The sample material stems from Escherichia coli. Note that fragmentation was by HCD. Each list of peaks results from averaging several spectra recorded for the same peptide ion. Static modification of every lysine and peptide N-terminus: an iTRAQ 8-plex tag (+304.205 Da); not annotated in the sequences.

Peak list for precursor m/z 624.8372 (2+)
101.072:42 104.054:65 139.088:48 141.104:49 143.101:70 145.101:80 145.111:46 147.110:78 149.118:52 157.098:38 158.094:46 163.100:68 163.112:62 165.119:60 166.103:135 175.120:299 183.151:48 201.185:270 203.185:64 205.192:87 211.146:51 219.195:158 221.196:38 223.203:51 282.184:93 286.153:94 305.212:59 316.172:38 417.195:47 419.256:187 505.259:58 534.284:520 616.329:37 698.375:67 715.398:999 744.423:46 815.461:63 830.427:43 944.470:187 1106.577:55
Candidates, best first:
#1 NDPLAMQR (confidence 0.99)
Modifications: only the fixed ones
Molecular formula: C45[13C]7H89N16[15N]O16S
Intensity explained: 63%
Identified fragments:
101.072  imm Q
104.054  imm M
158.094  y1-NH3+
175.120  y1+
183.151  int. PL-CO
211.146  int. PL
282.184  int. PLA
286.153  y2-NH3+
305.212  tag ion
316.172  int. LAM
417.195  y3-NH3+
419.256  b1+
505.259  y4+
534.284  b2+
616.329  p-NH3++
698.375  y6-NH3+
715.398  y6+
744.423  b4+
815.461  b5+
830.427  y7+